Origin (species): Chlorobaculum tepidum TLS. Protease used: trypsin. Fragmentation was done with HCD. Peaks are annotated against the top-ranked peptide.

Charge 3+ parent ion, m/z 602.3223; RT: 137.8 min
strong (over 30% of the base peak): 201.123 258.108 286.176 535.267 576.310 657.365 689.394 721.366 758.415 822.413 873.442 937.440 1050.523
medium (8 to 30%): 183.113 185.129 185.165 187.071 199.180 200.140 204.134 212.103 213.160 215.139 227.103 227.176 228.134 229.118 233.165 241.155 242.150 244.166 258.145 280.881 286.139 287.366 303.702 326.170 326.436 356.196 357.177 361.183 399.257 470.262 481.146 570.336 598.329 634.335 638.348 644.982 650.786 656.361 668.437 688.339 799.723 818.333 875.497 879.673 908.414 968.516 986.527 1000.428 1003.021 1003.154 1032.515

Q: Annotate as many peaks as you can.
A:
  535.267 y4+
  634.335 y5+
  721.366 y6+
  361.183 y6++
  822.413 y7+
  937.440 y8+
  1050.523 y9+
  286.176 b3+
  399.257 b4+
  656.361 b7+
  570.336 y5-CH4SO+
  657.365 y6-CH4SO+
  758.415 y7-CH4SO+
  873.442 y8-CH4SO+
  986.527 y9-CH4SO+
  1032.515 y9-H2O+
  638.348 b7-H2O+
  242.150 LAG internal
  258.108 AGE internal
  286.139 GEV internal
  357.177 AGEV internal

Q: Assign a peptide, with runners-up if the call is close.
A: TALLAGEVIDTSVM[Oxidation]NVR
ID confidence: near certain

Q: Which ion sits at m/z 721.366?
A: What appears at m/z 721.366 is y6+, namely the last 6 residues (SVMNVR), charge 1+.

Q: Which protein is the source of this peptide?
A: Isocitrate dehydrogenase [NADP] (icd, Q8KFH5), residues 215 to 231.

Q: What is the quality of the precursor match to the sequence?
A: Calculation gives m/z 602.3206, hence an error of +2.8 ppm.